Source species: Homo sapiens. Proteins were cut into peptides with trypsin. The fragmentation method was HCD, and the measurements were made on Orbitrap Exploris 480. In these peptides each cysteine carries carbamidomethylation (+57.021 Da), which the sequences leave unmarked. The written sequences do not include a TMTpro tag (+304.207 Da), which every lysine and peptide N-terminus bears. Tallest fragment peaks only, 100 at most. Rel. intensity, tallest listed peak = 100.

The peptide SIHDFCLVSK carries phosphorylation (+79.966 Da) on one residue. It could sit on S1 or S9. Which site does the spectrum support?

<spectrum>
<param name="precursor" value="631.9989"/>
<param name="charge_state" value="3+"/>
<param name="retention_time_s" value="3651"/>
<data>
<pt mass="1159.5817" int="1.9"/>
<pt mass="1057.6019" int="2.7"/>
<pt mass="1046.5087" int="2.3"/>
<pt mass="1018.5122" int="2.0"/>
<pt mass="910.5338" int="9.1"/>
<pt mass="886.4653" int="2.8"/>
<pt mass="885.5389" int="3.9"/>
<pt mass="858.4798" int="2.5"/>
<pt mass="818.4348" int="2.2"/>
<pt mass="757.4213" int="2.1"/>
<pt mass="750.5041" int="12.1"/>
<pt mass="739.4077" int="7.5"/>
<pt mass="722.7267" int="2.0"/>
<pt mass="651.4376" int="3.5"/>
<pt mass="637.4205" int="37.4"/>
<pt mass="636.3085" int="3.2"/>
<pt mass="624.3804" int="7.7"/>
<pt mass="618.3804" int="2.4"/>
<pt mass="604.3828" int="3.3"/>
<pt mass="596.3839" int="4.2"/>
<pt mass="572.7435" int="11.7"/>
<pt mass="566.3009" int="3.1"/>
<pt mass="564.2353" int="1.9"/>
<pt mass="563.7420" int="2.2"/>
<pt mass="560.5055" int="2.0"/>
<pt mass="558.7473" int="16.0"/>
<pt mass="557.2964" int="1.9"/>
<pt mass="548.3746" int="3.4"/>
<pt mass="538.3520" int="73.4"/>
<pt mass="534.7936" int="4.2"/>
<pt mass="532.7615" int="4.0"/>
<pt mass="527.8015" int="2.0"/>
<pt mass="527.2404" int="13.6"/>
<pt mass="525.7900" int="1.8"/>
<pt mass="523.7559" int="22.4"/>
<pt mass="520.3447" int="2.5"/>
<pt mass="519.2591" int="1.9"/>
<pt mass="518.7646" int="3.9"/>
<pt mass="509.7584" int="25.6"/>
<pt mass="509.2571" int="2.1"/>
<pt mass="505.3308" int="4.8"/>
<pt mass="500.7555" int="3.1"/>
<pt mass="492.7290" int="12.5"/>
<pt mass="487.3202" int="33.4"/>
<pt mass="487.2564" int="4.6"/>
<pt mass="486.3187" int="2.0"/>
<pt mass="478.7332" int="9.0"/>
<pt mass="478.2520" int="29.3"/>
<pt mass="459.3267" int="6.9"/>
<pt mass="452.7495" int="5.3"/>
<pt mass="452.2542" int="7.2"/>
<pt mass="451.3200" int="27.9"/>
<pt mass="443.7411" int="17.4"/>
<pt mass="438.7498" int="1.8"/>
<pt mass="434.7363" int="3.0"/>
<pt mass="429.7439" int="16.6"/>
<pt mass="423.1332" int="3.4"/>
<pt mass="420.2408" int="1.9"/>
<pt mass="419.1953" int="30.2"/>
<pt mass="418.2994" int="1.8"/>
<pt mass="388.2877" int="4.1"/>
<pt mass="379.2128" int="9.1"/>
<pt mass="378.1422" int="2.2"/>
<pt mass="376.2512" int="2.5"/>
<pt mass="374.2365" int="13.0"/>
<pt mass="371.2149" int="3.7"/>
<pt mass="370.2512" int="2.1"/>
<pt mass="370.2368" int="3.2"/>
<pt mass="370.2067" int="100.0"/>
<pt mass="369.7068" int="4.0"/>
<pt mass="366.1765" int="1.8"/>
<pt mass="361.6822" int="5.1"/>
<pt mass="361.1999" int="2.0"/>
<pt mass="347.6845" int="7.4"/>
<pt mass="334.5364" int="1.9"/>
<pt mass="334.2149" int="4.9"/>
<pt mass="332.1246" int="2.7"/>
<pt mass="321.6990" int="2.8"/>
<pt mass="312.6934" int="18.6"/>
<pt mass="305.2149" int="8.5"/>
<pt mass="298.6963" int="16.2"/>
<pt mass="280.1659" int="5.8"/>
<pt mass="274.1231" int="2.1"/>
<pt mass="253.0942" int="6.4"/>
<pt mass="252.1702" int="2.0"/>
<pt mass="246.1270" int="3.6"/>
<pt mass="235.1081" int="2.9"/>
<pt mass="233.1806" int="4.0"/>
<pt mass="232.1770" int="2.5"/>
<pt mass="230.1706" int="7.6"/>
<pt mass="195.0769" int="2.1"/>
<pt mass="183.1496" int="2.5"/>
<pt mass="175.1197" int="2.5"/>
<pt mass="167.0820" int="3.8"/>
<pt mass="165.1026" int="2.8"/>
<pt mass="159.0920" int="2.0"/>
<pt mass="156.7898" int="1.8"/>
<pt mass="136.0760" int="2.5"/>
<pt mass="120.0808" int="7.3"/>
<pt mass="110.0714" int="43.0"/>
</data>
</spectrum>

The modification is located at S1, i.e. S[Phospho]IHDFCLVSK. Agreement with b4^2 at 419.1953, y2 at 538.3520 and y3 at 637.4205 is found for S1 but not for S9.

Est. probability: 99%
Annotation: 110.0714 (immonium H), 120.0808 (immonium F), 246.1270 (internal CL-CO), 253.0942 (internal HD), 274.1231 (internal CL), 305.2149 (intact tag), 312.6934 (b3-H3PO4^2), 361.6822 (b3^2), 366.1765 (internal IHD), 370.2067 (b4-H3PO4^2), 419.1953 (b4^2), 423.1332 (internal DFC), 443.7411 (b5-H3PO4^2), 451.3200 (y1), 487.3202 (b2-H3PO4), 492.7290 (b5^2), 520.3447 (y2-H2O), 523.7559 (b6-H3PO4^2), 538.3520 (y2), 557.2964 (a2), 563.7420 (b6-H2O^2), 572.7435 (b6^2), 624.3804 (b3-H3PO4), 637.4205 (y3), 739.4077 (b4-H3PO4), 750.5041 (y4), 910.5338 (y5), 1046.5087 (b6-H3PO4), 1057.6019 (y6), 1159.5817 (b7-H3PO4)